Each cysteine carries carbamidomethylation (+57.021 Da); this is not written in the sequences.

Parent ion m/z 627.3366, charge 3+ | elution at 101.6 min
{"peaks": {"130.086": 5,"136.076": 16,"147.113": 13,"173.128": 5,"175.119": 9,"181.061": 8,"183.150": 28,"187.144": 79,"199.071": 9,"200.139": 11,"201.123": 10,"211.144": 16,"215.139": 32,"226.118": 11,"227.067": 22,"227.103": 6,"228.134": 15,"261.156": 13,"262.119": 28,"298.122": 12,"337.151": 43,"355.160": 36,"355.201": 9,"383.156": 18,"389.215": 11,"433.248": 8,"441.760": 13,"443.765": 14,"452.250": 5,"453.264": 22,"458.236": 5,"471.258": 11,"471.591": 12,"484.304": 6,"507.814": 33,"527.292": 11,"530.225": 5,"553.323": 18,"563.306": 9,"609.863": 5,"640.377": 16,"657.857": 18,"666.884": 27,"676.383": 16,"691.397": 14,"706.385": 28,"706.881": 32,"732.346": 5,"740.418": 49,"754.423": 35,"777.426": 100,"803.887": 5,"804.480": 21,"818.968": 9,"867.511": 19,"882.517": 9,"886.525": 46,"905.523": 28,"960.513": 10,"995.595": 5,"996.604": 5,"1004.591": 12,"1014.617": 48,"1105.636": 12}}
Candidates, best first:
1. EDGVFNITVKPSSALFR (confidence 0.99)
Modified residues: none
Matched intensity: 28%
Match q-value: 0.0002
Source protein: GMP synthase (glutamine-hydrolyzing) (NEMVEDRAFT_v1g191624, A7SNA7)
Protein positions: 133-149
Taxon: Nematostella vectensis
Neutral mass: 1878.988 Da
Order taken from the database: E1-V4, P11-F16
Ion assignments:
y1+ +R: 175.119
y7+: 777.426
y7++: 389.215
y8+ +K: 905.523
y8++: 453.264
y9+ +V: 1004.591
y10+ +T: 1105.636
y10++: 553.323
y11++ +I: 609.863
y12++ +N: 666.884
y13++ +F: 740.418
b2-H2O+: 227.067
b4-H2O+: 383.156
b5-H2O+: 530.225
Likely interfering peptide: KKGGIGNINIPILSDLTK [z=3] - y1+ 147.113, y5+ 563.306, y6+ 676.383, b9+ 882.517, y8+ 886.525, b10+ 995.595

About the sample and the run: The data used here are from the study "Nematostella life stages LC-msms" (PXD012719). The sample derives from Nematostella vectensis. Digestion: trypsin. Recorded with HCD fragmentation (instrument: Q Exactive).